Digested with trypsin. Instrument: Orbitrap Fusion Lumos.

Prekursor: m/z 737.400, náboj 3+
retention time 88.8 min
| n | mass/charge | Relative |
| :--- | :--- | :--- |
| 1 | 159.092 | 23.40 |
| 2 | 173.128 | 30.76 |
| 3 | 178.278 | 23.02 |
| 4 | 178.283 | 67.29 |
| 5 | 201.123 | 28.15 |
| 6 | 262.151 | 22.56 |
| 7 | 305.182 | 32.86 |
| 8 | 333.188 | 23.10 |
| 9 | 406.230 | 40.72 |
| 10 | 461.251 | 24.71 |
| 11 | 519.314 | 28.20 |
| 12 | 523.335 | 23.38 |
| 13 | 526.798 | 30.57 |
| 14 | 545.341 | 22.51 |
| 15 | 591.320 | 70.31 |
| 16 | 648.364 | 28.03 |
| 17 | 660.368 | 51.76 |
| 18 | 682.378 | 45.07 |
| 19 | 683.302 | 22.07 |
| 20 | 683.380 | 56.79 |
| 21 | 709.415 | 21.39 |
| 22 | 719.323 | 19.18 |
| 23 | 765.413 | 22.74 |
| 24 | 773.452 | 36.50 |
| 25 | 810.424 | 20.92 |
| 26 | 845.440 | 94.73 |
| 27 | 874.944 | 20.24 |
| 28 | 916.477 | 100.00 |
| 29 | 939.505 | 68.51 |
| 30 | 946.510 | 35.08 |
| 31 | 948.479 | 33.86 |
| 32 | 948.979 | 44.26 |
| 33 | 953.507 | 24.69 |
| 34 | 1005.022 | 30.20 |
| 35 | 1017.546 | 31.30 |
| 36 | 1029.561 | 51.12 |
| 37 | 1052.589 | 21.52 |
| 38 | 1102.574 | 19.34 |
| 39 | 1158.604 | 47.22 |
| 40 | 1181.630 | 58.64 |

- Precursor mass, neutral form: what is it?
  2209.178 Da = 3 × (m/z − 1.00728).

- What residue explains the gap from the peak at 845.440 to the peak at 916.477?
  Taking the difference yields 71.037, in agreement with alanine (A), residue mass 71.037.

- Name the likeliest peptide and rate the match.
  RGIPVWTEIELAYYLTSAK [0.99]

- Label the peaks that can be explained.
  159.09,Imm-W
201.12,y2-NH3
305.18,y3
406.23,y4
461.25,b8-H2O++
519.31,y5
523.34,b5
526.80,b9++
591.32,b10++
682.38,y6
683.38,b12++
709.42,b6
845.44,y7
916.48,y8
939.51,b8
953.51,b16++
1029.56,y9
1052.59,b9
1158.60,y10
1181.63,b10